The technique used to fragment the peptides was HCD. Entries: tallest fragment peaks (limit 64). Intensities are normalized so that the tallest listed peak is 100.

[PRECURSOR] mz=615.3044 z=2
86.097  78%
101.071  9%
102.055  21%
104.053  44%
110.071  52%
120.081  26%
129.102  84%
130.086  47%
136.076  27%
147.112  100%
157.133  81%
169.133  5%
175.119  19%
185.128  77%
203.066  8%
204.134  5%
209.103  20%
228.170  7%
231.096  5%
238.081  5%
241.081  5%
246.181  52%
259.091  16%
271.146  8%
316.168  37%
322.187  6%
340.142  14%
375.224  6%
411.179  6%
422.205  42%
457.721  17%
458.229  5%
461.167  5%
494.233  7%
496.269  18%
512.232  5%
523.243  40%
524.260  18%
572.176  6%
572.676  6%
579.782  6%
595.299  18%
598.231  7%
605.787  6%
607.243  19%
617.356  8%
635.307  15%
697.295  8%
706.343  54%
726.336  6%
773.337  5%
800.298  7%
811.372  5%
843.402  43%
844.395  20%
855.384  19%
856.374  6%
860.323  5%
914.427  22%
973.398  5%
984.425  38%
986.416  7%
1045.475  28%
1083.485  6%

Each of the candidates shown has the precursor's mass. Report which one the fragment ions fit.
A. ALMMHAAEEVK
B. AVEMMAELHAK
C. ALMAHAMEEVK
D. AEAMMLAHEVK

Option C. Count the b and y ions that match: 14 for A, 3 for B, 20 for C and 7 for D.

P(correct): 0.99
Fragment assignments: [(147.11, "y1"), (129.10, "y1-H2O"), (157.13, "a2"), (86.10, "L/I immonium"), (185.13, "b2"), (706.34, "y6"), (246.18, "y2"), (110.07, "H immonium"), (130.09, "y1-NH3"), (104.05, "M immonium"), (843.40, "y7"), (422.21, "y7++"), (523.24, "y9++"), (984.43, "b9"), (316.17, "b3"), (1045.48, "y9"), (914.43, "y8"), (102.06, "E immonium"), (209.10, "int AH"), (855.38, "b8"), (524.26, "b5"), (496.27, "a5"), (595.30, "b6"), (457.72, "y8++"), (259.09, "int EE"), (635.31, "y5"), (340.14, "int MAH"), (228.17, "y2-H2O"), (579.78, "y10++"), (1083.49, "b10"), (726.34, "b7"), (411.18, "int MAHA"), (375.22, "y3"), (231.10, "int EE-CO"), (461.17, "int AMEE"), (241.08, "int EE-H2O")]